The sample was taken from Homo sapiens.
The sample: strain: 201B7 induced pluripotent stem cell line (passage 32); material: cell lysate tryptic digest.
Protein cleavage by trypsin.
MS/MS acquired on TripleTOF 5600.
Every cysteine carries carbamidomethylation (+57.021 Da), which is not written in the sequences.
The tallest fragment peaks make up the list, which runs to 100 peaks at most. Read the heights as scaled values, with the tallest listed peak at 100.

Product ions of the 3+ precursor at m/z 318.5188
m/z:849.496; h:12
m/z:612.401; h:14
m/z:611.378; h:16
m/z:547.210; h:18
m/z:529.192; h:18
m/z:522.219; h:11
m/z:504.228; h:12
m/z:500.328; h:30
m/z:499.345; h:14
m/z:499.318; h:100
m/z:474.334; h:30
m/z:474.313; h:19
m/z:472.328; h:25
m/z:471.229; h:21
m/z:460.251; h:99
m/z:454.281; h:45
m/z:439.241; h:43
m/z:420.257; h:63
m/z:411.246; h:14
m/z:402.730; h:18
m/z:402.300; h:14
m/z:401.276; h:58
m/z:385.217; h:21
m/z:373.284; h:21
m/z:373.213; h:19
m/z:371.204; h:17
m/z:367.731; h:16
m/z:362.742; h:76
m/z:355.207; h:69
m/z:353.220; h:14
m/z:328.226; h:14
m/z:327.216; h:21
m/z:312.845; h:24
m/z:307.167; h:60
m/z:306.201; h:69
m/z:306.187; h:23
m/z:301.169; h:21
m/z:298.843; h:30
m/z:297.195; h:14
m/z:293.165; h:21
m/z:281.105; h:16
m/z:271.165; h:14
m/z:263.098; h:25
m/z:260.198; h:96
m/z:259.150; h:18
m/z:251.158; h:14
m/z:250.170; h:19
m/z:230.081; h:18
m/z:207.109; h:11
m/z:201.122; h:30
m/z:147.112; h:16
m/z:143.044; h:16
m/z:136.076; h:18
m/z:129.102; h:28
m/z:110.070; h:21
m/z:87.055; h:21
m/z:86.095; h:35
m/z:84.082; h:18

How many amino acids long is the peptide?
8 amino acid residues.

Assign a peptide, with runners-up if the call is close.
NDIHTLLK [secure, 99%]

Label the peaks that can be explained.
84.082  immonium K-NH3
86.095  immonium L/I
87.055  a1
110.070  immonium H
129.102  y1-H2O
147.112  y1
230.081  b2
260.198  y2
297.195  y5-H2O++
306.201  y5++
312.845  prec-NH3+++
328.226  internal TLL
362.742  y6++
373.284  y3
411.246  y7-H2O++
420.257  y7++
474.334  y4

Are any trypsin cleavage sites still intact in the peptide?
Zero missed sites.

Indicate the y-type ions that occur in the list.
y1, y2, y3, y4, y5, y6 and y7.

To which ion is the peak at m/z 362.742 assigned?
m/z 362.742 is due to y6++, that is, the last 6 residues (IHTLLK), charge 2+.